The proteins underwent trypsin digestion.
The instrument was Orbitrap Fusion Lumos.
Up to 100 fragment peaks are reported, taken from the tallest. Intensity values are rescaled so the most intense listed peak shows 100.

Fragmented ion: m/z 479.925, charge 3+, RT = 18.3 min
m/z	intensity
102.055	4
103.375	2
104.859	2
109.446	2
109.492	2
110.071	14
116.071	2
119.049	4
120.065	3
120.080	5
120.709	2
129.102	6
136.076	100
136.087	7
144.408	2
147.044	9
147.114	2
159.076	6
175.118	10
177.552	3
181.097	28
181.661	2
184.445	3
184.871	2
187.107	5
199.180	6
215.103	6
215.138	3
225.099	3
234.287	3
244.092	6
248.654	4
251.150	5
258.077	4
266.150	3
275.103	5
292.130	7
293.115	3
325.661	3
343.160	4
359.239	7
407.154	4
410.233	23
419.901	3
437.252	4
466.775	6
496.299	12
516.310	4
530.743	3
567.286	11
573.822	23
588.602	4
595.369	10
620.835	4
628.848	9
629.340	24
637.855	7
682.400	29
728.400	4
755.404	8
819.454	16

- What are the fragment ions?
  175.118 y1 +R; 359.239 y3 +LA; 496.299 y4 +H; 248.654 y4++; 595.369 y5 +V; 682.400 y6 +S; 819.454 y7 +H; 410.233 y7++; 466.775 y8++ +L; 516.310 y9++ +V; 573.822 y10++ +D; 637.855 y11++ +Q; 292.130 b2 +YQ; 407.154 b3 +D; 628.848 y11-H2O++; 629.340 y11-NH3++; 275.103 b2-NH3; 187.107 internal SV; 215.103 internal DV; 225.099 internal HS; 244.092 internal QD; 251.150 internal LH; 343.160 internal QDV; 437.252 internal VLHS; 110.071 immonium H; 136.076 immonium Y

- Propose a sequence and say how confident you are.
  1. YQDVLHSVHLAR	confident

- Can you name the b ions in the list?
  b2 and b3.